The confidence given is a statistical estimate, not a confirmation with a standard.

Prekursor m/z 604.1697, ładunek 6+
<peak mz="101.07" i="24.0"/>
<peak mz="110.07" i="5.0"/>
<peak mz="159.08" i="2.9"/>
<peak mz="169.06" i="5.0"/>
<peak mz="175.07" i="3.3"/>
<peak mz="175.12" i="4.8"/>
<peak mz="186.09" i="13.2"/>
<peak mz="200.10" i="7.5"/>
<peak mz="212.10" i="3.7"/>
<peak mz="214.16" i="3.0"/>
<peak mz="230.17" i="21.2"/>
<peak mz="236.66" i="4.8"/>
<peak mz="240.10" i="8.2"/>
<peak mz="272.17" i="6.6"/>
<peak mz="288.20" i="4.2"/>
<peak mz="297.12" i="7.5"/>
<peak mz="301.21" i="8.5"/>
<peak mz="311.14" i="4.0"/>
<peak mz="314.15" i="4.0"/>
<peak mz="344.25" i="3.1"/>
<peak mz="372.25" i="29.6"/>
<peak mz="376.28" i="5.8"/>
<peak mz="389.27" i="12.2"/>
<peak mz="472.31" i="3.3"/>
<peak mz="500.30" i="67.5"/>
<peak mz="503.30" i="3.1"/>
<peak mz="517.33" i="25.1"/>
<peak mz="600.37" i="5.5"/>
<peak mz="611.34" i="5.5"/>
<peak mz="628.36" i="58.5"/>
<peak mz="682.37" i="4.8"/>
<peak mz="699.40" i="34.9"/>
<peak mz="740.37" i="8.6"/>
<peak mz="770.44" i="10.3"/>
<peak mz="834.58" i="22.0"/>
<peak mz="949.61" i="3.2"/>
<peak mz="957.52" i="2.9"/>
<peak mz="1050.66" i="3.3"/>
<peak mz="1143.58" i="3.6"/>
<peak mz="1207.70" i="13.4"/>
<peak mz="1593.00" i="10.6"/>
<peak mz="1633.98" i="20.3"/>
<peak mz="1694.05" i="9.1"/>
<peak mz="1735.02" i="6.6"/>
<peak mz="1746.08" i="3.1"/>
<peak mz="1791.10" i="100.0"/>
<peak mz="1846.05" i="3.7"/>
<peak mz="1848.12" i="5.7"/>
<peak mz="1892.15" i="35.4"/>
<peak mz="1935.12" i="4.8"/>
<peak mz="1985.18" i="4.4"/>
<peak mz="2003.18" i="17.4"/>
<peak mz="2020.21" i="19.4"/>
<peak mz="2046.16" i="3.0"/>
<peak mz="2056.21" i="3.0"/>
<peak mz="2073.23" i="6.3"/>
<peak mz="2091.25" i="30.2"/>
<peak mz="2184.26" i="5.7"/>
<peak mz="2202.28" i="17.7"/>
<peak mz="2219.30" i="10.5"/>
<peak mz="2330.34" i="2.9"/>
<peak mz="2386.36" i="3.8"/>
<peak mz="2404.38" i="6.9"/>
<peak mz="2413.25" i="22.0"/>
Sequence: [TMT6plex]-AAQQAASSSGQGQQAQTPTGK[TMT6plex]QTDK[TMT6plex]TK[TMT6plex]
Reliability: 99%
Explained intensity: 75%
Organism: Homo sapiens
Precursor neutral mass: 3618.975 Da
Order taken from the database: S7-Q11, G12-Q13, G20-Q22, K25-T26
Annotation: 101.07: Q immonium; 159.08: internal AS; 175.07: internal SS; 186.09: internal GQ; 200.10: internal AQ; 230.17: whole tag; 301.21: b1+; 314.15: internal QGQ; 344.25: a2+; 372.25: b2+; 376.28: y1+; 472.31: a3+; 500.30: b3+; 600.37: a4+; 611.34: b4-NH3+; 628.36: b4+; 682.37: b5-NH3+; 699.40: b5+; 770.44: b6+; 834.58: y3+; 949.61: y4+; 1050.66: y5+; 1593.00: y8+; 1694.05: y9+; 1791.10: y10+; 1892.15: y11+; 2003.18: y12-NH3+; 2020.21: y12+; 2073.23: y13-H2O+; 2091.25: y13+; 2202.28: y14-NH3+; 2219.30: y14+; 2330.34: y15-NH3+; 2386.36: y16-H2O+; 2404.38: y16+

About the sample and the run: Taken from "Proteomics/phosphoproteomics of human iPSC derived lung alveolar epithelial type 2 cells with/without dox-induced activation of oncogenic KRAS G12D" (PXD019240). organism=Homo sapiens. Digested with trypsin. Run on Q Exactive HF-X. Processing: isotope clusters collapsed and converted to charge 1; other peaks left as measured.